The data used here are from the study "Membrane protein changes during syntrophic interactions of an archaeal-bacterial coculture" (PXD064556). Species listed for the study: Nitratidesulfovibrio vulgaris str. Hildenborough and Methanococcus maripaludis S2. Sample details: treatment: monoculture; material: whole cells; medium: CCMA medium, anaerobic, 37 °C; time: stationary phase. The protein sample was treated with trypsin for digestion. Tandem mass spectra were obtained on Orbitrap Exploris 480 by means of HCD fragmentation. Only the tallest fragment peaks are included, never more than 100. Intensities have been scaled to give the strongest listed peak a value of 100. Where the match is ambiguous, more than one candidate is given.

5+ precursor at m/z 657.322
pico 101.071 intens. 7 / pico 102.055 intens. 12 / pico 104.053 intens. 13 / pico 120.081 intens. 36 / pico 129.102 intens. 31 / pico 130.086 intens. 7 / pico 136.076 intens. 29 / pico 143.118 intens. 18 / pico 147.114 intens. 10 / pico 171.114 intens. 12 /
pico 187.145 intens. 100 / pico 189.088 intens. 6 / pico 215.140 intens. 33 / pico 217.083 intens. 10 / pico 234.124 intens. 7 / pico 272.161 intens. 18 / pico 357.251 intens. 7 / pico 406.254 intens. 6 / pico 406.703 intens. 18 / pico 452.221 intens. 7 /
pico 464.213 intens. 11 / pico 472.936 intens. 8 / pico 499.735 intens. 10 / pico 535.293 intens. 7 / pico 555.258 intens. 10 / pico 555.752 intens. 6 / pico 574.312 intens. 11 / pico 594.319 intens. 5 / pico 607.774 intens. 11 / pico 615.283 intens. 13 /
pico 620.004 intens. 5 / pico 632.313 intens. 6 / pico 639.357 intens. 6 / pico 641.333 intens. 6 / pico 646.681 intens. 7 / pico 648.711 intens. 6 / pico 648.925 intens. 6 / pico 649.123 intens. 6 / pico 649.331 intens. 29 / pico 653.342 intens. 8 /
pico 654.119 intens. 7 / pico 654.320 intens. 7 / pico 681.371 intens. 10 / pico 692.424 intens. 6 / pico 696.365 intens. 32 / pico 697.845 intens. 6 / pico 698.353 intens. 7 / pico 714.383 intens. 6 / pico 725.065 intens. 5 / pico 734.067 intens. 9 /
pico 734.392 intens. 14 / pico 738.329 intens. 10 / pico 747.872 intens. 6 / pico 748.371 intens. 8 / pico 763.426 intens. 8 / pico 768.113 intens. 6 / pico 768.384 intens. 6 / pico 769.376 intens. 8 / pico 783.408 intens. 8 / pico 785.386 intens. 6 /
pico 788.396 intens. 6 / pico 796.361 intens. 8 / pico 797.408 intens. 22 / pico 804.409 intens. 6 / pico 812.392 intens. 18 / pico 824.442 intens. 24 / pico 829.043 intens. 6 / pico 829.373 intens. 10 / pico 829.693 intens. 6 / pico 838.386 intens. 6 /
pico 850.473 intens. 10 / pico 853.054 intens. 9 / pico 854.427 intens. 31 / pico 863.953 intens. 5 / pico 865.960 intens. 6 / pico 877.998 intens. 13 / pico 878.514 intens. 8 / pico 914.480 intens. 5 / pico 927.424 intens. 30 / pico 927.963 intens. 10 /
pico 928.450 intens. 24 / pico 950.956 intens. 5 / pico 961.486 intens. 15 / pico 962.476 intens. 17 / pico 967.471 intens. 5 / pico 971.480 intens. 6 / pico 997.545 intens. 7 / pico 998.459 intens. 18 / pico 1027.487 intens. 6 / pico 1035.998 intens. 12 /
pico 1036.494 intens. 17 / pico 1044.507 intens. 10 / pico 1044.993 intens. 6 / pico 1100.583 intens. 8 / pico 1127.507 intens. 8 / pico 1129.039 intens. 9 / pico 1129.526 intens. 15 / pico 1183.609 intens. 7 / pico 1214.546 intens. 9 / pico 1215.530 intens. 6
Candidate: TLGITQLAVAINKMDTVNFSEADYNEMKK, carrying a calcium ion in place of two protons (+37.947 Da) at an undetermined site [0.90]
Protein: Elongation factor 1-alpha (tuf, Q6LXI1) | Taxon: Methanococcus maripaludis | Observed mass: 3281.574 Da
Fragment matches: imm(Q) at 101.071, imm(E) at 102.055, imm(M) at 104.053, imm(F) at 120.081, y1-H2O at 129.102, y1-NH3 at 130.086, imm(Y) at 136.076, int. LG-CO at 143.118, y1 at 147.114, int. LG at 171.114, a2 at 187.145, int. SE-CO at 189.088, b2 at 215.140, int. SE at 217.083, b3 at 272.161, y3 at 406.254, y6++ at 406.703, y7++ at 464.213, y8++ at 499.735, y4 at 535.293, y9-H2O++ at 555.258, y10++ at 607.774, y5-NH3 at 632.313, y5 at 649.331, y12++ at 738.329, b15++ at 804.409, y6 at 812.392, y21+++ at 829.043, y14-H2O++ at 829.373, y14++ at 838.386, y7 at 927.424, b18++ at 961.486, y8 at 998.459, y9 at 1127.507, y10 at 1214.546